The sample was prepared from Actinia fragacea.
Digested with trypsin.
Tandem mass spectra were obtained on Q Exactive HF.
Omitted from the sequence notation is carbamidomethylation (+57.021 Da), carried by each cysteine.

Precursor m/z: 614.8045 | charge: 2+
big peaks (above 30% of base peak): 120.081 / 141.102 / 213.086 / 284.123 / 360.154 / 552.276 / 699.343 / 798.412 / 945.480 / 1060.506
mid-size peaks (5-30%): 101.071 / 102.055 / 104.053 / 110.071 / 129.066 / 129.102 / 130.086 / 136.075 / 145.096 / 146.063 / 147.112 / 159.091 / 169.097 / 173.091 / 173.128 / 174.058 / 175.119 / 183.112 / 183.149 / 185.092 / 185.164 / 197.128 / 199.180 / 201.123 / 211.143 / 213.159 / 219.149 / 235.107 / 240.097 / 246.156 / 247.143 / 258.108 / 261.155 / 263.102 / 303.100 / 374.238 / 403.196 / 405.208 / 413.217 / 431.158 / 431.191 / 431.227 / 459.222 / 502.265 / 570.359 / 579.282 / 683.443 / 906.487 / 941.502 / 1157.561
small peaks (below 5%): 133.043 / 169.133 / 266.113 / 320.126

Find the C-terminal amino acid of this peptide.
Arginine, symbol R.

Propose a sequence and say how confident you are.
APDFVFFTER
P(correct): 0.99

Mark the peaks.
y1 175.12
y3 405.21
y4 552.28
y5 699.34
y6 798.41
y7 945.48
y8 1060.51
y9 1157.56
y9²⁺ 579.28
b2 169.10
b3 284.12
b4 431.19
b3-H2O 266.11
a2 141.10
a4 403.20
int(PD-CO) 185.09
int(PD) 213.09
int(FV-CO) 219.15
int(DF-CO) 235.11
int(FV) 247.14
int(DF) 263.10
int(PDF) 360.15
int(PDFV) 459.22
E immonium 102.06
F immonium 120.08